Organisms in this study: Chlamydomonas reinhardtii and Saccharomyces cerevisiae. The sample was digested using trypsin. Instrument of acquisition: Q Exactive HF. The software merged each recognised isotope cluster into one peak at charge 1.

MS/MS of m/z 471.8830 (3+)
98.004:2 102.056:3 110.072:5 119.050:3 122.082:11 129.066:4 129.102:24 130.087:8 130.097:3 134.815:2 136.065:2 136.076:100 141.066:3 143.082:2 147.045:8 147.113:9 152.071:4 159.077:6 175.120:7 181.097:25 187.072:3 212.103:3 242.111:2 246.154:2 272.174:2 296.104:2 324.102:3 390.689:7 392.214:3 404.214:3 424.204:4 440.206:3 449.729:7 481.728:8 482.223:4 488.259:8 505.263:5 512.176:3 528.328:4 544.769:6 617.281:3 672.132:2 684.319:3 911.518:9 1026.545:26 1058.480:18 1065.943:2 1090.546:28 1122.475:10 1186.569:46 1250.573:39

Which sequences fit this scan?
  YC(+57.02)DSM(+15.99)GRPQRK (near certain, 99%)

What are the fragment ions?
y1 = 147.11, y4 = 528.33, y8++ = 488.26, y9 = 1090.55, y10 = 1250.57, b2 = 324.10, y1-H2O = 129.10, y1-NH3 = 130.09, y8-CH4SO = 911.52, y9-CH4SO = 1026.55, y10-NH3++ = 617.28, a2 = 296.10, immonium Y = 136.08

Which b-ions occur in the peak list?
b2.

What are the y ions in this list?
y1, y4, y8, y9 and y10.